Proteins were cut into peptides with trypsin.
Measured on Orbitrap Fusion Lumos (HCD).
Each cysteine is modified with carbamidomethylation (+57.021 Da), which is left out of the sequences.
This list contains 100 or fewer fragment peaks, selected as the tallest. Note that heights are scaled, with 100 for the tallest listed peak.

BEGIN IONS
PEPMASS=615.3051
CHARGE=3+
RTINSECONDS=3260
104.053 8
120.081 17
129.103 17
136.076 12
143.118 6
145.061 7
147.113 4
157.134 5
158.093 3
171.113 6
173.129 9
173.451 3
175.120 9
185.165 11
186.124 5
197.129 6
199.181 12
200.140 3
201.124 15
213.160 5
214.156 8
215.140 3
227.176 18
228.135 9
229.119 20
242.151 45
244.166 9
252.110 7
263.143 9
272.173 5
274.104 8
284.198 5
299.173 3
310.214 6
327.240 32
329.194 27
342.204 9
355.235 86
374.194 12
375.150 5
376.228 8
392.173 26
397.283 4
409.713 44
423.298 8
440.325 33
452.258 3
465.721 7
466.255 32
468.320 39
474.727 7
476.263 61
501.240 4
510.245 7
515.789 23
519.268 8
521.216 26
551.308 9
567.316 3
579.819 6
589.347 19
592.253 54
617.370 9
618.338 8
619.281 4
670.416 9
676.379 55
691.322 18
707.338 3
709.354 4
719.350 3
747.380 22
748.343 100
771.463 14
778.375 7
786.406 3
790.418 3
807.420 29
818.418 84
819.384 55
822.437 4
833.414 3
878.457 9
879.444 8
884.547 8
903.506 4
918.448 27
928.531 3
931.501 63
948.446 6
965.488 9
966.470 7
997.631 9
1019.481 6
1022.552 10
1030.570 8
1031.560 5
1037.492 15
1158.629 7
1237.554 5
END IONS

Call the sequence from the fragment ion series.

A precursor at m/z 615.3051 with charge 3+ means a neutral mass of 1842.893 Da.

y ladder from the C-terminus, baseline water + proton = 19.018:
y1 175.120: +156.102 = R
y2 272.173: +97.053 = P
y3 329.194: +57.021 = G
y4 476.263: +147.069 = F
y5 589.347: +113.084 = L/I
y6 676.379: +87.032 = S
y7 807.420: +131.041 = M
y8 878.457: +71.037 = A
y9 965.488: +87.031 = S
Beyond the last y ion, up to the whole peptide (MH+): 878.41 = a stretch of undetermined residues

b fragments, read from the N-terminus, starting with one proton (1.007):
b2 145.061: +144.054 = maybe G + S; order not shown
b3 274.104: +129.043 = E
b4 375.150: +101.046 = T
b(n) 707.338: +332.188 = a stretch of undetermined residues
b(n) 778.375: +71.037 = A
b(n) 1037.492: +259.117 = maybe C(+57.02) + V, or K + M, or M + Q; order not shown

Given the precursor mass, the b ion at 778.375 and the y ion at 965.488 break bonds that are 101.05 apart: T

Sequence with mass gaps: <gap 144.054>ET<gap 332.188>ATSAMSLFGPR. I and L are not distinguished.

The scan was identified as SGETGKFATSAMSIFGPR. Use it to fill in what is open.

144.054 Da is SG, whose residues add up to 144.053.
332.188 Da is GKF, whose residues add up to 332.185.
Total: 1842.893 Da calculated, 1842.893 Da from the precursor.

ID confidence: secure
Annotation: imm. M (104.053) | imm. F (120.081) | b2 (145.061) | y1-NH3 (158.093) | y1 (175.120) | y2 (272.173) | b3 (274.104) | y3 (329.194) | b4 (375.150) | b10-H2O^2 (474.727) | y4 (476.263) | b11-H2O^2 (510.245) | y5 (589.347) | b13-H2O^2 (619.281) | y6 (676.379) | b7 (707.338) | b8 (778.375) | y7 (807.420) | y8 (878.457) | b10-H2O (948.446) | y9 (965.488) | b11-H2O (1019.481) | b11 (1037.492) | b13-H2O (1237.554)